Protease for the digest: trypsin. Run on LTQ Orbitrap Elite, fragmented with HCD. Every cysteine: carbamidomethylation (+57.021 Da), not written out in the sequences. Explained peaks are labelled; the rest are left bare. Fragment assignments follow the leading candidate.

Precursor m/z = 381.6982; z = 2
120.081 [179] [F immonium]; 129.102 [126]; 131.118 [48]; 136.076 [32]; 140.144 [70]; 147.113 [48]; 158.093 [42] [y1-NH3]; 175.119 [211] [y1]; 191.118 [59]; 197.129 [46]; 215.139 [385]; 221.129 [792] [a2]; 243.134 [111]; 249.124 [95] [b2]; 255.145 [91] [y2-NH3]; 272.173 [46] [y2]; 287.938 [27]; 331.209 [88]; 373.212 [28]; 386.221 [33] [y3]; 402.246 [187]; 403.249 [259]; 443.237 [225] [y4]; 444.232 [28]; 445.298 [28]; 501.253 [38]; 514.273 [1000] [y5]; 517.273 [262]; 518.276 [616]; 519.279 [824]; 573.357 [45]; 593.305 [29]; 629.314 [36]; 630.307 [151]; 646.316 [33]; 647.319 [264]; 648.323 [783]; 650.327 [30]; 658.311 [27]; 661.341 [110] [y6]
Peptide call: TFAGNPR
ID confidence: very high, 99%
Other possibilities: none in contention
Calculated monoisotopic mass: 761.3820 Da | Error: -0.2 ppm | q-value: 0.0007 | Precursor neutral mass: 761.382 Da | Stretches of unproven order: none